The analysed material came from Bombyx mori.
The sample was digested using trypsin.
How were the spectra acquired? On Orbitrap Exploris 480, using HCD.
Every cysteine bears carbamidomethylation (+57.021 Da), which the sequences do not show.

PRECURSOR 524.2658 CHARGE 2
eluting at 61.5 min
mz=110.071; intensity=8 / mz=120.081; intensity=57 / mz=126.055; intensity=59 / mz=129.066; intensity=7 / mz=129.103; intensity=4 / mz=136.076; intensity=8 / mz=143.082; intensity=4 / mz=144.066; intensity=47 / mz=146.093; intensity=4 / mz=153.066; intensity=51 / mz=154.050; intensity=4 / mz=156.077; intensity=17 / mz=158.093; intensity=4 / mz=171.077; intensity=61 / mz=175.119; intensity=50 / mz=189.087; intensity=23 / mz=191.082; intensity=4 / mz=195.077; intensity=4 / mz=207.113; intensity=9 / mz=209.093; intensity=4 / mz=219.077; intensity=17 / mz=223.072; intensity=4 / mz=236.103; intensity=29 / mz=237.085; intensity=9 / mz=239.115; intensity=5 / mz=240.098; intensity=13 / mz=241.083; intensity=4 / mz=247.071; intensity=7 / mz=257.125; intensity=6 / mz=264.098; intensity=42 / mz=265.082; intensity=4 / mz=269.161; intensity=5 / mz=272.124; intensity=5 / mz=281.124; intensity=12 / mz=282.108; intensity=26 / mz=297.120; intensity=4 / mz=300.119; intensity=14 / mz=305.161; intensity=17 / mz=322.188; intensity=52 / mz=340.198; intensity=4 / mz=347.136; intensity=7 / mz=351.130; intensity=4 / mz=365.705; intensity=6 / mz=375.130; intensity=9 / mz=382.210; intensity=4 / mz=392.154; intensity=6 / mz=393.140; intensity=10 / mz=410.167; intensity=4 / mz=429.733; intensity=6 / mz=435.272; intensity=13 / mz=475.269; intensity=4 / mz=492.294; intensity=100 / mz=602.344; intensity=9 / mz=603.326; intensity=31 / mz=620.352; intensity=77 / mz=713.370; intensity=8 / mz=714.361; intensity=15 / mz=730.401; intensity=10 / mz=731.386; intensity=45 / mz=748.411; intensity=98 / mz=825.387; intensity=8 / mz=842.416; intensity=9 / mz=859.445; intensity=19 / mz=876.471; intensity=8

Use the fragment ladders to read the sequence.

From precursor m/z 524.2658 and charge 2+, the neutral mass comes to 1046.517 Da.

y-ion series, C-terminus onward, starting at 19.018 (water plus a proton):
y1 175.119: +156.101 = R
y2 322.188: +147.069 = F
y3 435.272: +113.084 = L/I
y4 492.294: +57.022 = G
y5 620.352: +128.058 = Q
y6 748.411: +128.059 = Q
y7 876.471: +128.060 = Q
Whole peptide (MH+) minus the last y ion: 171.05 = perhaps G + N (order unknown)

So far the sequence reads [171.05 Da]QQQGLFR, with masses in place of the unread parts. L = Leu or Ile.

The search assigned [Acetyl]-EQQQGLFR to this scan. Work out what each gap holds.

- [Acetyl]-E: calculated 171.053, observed 171.05
The whole peptide comes to 1046.515 Da, against 1046.517 measured.

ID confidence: probable, 90%
Peaks accounted for:
Imm-F 120.081
a1 144.066
y1-17 158.093
y1 175.119
internal QQ 257.125
a2 272.124
b2-18 282.108
b2 300.119
y2-17 305.161
y2 322.188
b3-18 410.167
y3 435.272
y4-17 475.269
y4 492.294
y5-17 603.326
y5 620.352
y6-17 731.386
y6 748.411
y7-17 859.445
y7 876.471